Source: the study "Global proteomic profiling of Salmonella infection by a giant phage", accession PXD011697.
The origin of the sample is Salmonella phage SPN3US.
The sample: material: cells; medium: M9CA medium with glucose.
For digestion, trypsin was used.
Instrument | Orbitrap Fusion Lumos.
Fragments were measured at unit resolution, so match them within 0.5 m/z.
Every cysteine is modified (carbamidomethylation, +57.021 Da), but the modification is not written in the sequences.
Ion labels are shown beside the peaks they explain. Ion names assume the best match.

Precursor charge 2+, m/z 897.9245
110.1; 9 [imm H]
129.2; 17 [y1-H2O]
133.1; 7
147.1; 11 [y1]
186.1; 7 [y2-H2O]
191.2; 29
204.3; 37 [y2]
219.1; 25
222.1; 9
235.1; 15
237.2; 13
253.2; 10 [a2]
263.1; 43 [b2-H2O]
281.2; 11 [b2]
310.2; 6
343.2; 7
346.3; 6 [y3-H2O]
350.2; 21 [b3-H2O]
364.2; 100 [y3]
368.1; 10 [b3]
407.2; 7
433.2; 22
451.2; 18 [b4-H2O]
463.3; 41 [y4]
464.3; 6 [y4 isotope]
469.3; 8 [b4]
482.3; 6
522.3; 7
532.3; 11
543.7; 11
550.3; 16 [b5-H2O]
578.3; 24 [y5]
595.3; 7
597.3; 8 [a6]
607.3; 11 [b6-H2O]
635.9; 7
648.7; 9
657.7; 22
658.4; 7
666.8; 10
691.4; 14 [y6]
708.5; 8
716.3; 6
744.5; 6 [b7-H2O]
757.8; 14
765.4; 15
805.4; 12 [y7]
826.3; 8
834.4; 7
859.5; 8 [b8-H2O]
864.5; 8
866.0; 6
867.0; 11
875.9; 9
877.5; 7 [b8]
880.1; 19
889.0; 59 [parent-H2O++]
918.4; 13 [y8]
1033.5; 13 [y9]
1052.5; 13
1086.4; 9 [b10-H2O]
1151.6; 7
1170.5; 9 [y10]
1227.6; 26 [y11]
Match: (+42.01)-THSTVGHDLNLDVCGK
Confidence in the match: 0.90
Modifications: acetylation on the N-terminus
Precursor mass error: -1.2 ppm
Intensity explained: 62%
Backbone bonds with an ion: 14 of 15
Neutral mass: 1793.834 Da
Residues whose order the peaks leave open: T1-H2